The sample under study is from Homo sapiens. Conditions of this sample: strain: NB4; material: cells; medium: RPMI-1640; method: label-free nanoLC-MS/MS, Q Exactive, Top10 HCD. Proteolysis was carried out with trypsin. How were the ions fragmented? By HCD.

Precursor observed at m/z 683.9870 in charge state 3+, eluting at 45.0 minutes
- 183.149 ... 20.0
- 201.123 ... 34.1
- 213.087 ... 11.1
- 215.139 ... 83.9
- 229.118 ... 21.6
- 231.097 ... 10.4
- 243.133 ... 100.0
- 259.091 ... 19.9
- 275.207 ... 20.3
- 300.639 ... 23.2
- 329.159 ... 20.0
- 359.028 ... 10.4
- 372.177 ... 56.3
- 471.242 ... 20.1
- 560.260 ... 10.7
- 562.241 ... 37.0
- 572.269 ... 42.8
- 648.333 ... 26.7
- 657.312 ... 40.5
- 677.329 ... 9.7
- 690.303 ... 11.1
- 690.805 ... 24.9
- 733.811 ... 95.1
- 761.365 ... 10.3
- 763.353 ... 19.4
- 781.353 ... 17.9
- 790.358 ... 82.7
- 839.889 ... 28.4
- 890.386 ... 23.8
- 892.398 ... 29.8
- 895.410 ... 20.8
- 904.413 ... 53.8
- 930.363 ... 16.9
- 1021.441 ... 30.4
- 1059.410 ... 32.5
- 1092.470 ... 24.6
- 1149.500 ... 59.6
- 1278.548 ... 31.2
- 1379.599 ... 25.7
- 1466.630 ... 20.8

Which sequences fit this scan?
* LEEVLSTEGAEEN[Deamidated]GNSDKK, secure, 98%

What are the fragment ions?
275.207  y2 +KK
648.333  y6
763.353  y7 +N[Deamidated]
892.398  y8 +E
1021.441  y9 +E
1092.470  y10 +A
1149.500  y11 +G
1278.548  y12 +E
1379.599  y13 +T
690.303  y13++
1466.630  y14 +S
733.811  y14++
790.358  y15++ +L
839.889  y16++ +V
560.260  y16+++
904.413  y17++ +E
243.133  b2 +LE
372.177  b3 +E
471.242  b4 +V
781.353  y15-H2O++
895.410  y17-H2O++
215.139  a2
201.123  int LS
213.087  int TE-H2O
229.118  int EV
231.097  int TE
259.091  int EE